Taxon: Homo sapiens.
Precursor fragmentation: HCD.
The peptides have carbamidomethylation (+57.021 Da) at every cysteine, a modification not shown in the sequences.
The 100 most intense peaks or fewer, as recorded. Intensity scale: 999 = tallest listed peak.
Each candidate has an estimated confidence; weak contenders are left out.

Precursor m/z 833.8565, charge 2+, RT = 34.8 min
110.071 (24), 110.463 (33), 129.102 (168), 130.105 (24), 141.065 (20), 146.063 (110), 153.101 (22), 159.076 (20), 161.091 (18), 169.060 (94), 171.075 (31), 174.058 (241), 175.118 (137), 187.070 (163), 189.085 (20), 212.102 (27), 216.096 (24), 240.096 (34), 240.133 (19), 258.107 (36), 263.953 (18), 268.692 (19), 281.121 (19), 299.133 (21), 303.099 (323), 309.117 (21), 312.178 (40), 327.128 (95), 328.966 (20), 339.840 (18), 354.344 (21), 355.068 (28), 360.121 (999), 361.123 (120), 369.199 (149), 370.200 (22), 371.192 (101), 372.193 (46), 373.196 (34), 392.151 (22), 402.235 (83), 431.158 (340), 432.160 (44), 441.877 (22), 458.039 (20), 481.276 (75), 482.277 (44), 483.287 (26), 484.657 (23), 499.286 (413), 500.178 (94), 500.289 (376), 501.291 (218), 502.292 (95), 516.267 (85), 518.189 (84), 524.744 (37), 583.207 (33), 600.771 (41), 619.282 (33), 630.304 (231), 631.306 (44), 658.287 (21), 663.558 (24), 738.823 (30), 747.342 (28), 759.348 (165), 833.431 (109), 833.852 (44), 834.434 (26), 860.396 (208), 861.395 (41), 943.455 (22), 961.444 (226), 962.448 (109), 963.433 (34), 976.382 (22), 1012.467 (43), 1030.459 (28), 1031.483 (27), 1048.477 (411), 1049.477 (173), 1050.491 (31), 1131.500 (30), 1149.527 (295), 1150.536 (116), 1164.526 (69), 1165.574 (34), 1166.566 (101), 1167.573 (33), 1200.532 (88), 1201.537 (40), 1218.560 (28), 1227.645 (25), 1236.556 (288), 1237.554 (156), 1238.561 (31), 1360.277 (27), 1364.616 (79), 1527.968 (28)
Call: (ac)-MEGASTSTTENFGHR [0.99]
Calculated mass: 1665.7053 Da | Intensity explained: 65%
Interpreted peaks: [(110.071, "imm(H)"), (141.065, "int. AS-H2O"), (146.063, "a1"), (159.076, "int. AS"), (161.091, "int. ST-CO"), (169.060, "int. EG-H2O"), (171.075, "int. ST-H2O"), (174.058, "b1"), (175.118, "y1"), (187.070, "int. EG"), (189.085, "int. ST"), (216.096, "int. GAS"), (240.096, "int. EGA-H2O"), (258.107, "int. EGA"), (303.099, "b2"), (312.178, "y2"), (360.121, "b3"), (361.123, "b3 M+1"), (369.199, "y3"), (370.200, "y3 M+1"), (431.158, "b4"), (432.160, "b4 M+1"), (500.178, "b5-H2O"), (516.267, "y4"), (518.189, "b5"), (524.744, "y9^2+"), (630.304, "y5"), (631.306, "y5 M+1"), (738.823, "y14-NH3^2+"), (759.348, "y6"), (833.852, "precursor^2+"), (860.396, "y7"), (861.395, "y7 M+1"), (961.444, "y8"), (962.448, "y8 M+1"), (1030.459, "y9-H2O"), (1048.477, "y9"), (1049.477, "y9 M+1"), (1149.527, "y10"), (1150.536, "y10 M+1"), (1236.556, "y11"), (1237.554, "y11 M+1"), (1238.561, "y11 M+2"), (1364.616, "y13")]